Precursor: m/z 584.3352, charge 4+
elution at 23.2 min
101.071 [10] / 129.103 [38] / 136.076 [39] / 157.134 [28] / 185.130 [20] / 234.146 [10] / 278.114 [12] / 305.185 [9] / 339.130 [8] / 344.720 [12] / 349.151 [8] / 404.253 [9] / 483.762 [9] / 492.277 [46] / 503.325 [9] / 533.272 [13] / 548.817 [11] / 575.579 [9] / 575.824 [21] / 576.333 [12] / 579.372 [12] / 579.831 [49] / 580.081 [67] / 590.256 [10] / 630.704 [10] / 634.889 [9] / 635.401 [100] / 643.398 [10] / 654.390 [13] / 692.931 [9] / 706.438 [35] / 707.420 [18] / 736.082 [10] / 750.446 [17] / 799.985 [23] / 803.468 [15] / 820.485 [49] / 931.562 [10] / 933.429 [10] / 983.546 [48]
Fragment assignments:
a1 101.071
y1-H2O 129.103
Imm-Y 136.076
y2 234.146
y3 305.185
y7++ 344.720
y4 404.253
y5 503.325
y11++ 579.372
p-H2O++++ 579.831
p-NH3++++ 580.081
b6-H2O 590.256
y17+++ 630.704
y12-NH3++ 634.889
y12++ 643.398
y18+++ 654.390
y13++ 692.931
y21+++ 736.082
y14++ 750.446
y15++ 799.985
y8 803.468
y9 931.562
b9-NH3 933.429
Rank 1: QSGTAYKVDVQLLKDGKVVASK - very high
Formula: C103H176N28O33 | Calculated mass: 2333.2955 Da | Backbone bonds with an ion: 15 of 21 | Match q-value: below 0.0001 | Organism: Methanococcus maripaludis | Measured neutral mass: 2333.312 Da | Order not shown by the fragments: S2-T4, Y6-K7, G16-K17, S21-K22

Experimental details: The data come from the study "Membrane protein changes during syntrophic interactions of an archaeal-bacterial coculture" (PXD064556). The study's record names Nitratidesulfovibrio vulgaris str. Hildenborough and Methanococcus maripaludis S2. Sample conditions: material: whole cells; medium: CCMA medium, anaerobic, 37 °C; time: stationary phase. The protease used was trypsin. Fragmentation by HCD; spectra measured on Orbitrap Exploris 480.